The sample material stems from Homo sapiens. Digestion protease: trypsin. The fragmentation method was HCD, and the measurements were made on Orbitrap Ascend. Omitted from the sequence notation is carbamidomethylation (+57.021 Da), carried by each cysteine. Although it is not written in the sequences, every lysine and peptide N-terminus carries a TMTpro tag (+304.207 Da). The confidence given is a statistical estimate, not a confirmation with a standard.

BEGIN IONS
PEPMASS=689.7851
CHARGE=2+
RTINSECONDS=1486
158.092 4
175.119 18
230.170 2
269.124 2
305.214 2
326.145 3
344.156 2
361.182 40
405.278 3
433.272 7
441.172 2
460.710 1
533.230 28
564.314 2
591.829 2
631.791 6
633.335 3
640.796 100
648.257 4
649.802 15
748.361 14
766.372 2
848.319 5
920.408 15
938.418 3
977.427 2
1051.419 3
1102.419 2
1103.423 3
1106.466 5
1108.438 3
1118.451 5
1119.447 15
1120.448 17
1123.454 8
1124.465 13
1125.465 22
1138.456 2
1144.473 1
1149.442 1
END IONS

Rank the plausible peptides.
#1 QMS[Phospho]DGDGER (confidence 99%)

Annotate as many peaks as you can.
175.119,y1
361.182,y3
533.230,y5
648.257,y6
433.272,b1
564.314,b2
158.092,y1-NH3
344.156,y3-NH3
848.319,y8-H3PO4
633.335,b3-H3PO4
748.361,b4-H3PO4
920.408,b6-H3PO4
977.427,b7-H3PO4
1106.466,b8-H3PO4
405.278,a1
640.796,prec-H3PO4(2+)
305.214,cleaved tag

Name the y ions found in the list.
y1, y3, y5 and y6.

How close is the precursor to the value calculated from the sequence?
The m/z calculates to 689.7851, so the error is 0.0 ppm.

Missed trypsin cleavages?
Zero.

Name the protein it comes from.
Junctional cadherin 5-associated protein (JCAD, Q9P266), residues 198 to 206.